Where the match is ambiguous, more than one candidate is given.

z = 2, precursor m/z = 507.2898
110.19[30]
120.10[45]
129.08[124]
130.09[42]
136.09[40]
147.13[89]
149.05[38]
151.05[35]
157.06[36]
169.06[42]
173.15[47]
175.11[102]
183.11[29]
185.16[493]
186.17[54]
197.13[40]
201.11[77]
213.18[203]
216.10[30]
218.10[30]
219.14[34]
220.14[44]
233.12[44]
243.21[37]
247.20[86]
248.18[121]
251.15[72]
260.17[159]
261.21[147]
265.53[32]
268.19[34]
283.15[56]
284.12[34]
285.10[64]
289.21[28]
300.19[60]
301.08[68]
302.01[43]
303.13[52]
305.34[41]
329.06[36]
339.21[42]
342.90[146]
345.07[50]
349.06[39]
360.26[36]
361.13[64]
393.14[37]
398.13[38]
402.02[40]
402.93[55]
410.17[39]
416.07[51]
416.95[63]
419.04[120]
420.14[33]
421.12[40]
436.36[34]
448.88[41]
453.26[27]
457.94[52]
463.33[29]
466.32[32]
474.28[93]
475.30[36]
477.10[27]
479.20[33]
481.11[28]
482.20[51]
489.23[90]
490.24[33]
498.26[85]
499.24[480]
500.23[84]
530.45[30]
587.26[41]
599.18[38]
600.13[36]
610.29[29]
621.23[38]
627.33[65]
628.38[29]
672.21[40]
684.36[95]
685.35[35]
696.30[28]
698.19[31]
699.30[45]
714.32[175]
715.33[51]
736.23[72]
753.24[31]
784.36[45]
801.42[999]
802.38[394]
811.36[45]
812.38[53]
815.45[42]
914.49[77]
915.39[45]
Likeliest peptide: VLSSQPLNR
Probability: 0.99
PTMs: none
Calculated mass: 1012.5665 Da
Mass error: -1.5 ppm
Explained intensity: 44%
Protein match: Piwi-like protein 4 (Piwil4, Q8CGT6)
Measured neutral mass: 1012.565 Da
Explained peaks:
y1-H2O: 157.06
y1: 175.11
a2: 185.16
b2: 213.18
y2: 289.21
b3: 300.19
y4: 499.24
y4 M+1: 500.23
y5-NH3: 610.29
y5: 627.33
y5 M+1: 628.38
y6: 714.32
y6 M+1: 715.33
y7-NH3: 784.36
y7: 801.42
y7 M+1: 802.38
y8: 914.49
y8 M+1: 915.39

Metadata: organism=Mus musculus. Sample details: material: foetal testis; time: embryonic day 16.5; genotype: wild type; treatment: benzonase; extract: anti-HA immunoprecipitation. Protein digestion was performed with trypsin. Setup: Orbitrap Fusion Lumos, HCD. Fragment tolerance: 0.5 m/z.